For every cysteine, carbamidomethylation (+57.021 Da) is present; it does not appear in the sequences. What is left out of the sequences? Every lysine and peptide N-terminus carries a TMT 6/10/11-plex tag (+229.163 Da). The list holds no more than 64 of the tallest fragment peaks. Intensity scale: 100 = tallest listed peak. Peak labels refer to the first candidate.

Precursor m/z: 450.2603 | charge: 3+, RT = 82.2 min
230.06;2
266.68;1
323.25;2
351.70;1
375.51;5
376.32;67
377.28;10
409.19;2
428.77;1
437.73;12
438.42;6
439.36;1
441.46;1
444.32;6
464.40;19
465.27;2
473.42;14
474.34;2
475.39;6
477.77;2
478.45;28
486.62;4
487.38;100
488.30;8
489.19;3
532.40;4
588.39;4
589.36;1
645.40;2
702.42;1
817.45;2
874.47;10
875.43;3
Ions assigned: 487.38 [b8++], 376.32 [y1], 478.45 [b8-H2O++], 437.73 [b7++], 874.47 [b7], 377.28 [y1 13C], 444.32 [parent-H2O+++], 475.39 [y2], 532.40 [y3], 588.39 [b3], 875.43 [b7 13C], 409.19 [b6++], 645.40 [b4], 323.25 [b4++], 817.45 [b6], 589.36 [b3 13C], 702.42 [b5]
Proposed peptide: MQVGGDGVK 99%
Formula: C52[13C]8H103N13[15N]2O17S | Matched intensity: 79% | Bonds covered: 6 of 8 | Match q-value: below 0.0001 | Protein: Neuroblast differentiation-associated protein AHNAK (AHNAK, Q09666) | Location: 5338-5346 | Measured neutral mass: 1347.759 Da | Residues the ladder does not order: M1-V3

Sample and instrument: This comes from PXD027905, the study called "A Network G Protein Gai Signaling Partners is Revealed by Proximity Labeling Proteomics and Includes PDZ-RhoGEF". The sample material stems from Homo sapiens. The protease used was trypsin. Data were collected with CID fragmentation on Orbitrap Fusion. Low-resolution MS/MS; allow 0.5 m/z on fragment masses.